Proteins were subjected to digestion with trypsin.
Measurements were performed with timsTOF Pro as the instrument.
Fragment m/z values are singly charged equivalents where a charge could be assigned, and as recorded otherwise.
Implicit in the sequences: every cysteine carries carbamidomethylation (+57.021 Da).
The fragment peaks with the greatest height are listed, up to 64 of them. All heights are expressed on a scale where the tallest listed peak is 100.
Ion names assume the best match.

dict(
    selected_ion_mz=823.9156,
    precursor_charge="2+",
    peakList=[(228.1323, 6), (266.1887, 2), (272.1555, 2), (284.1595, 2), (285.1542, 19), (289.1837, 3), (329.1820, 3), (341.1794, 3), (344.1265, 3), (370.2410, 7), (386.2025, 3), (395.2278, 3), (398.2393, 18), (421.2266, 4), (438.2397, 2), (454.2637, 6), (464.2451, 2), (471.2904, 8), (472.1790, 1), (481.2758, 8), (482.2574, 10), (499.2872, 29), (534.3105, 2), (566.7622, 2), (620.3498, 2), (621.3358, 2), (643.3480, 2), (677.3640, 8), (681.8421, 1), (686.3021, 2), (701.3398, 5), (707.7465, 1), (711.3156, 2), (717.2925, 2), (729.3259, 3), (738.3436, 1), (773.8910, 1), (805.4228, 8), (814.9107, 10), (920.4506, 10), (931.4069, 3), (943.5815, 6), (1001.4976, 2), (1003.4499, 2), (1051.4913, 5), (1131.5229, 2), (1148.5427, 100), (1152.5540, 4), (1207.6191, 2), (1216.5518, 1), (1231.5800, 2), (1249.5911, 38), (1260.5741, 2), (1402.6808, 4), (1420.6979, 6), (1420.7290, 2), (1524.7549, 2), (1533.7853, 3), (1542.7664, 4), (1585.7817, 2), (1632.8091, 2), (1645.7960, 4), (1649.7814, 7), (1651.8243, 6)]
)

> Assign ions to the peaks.
289.1837 is y3, 677.3640 is y7, 805.4228 is y8, 920.4506 is y9, 1051.4913 is y10, 1148.5427 is y11, 1249.5911 is y12, 681.8421 is y13^2+, 228.1323 is b2, 285.1542 is b3, 398.2393 is b4, 499.2872 is b5, 1131.5229 is y11-17, 1231.5800 is y12-18, 1402.6808 is y14-17, 701.3398 is y14-18^2+, 481.2758 is b5-18, 482.2574 is b5-17, 471.2904 is a5, 814.9107 is precursor-18^2+, 344.1265 is PMD internal, 386.2025 is QGSL internal

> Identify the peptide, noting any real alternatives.
NLGLTPMDQGSLMAAK - 99%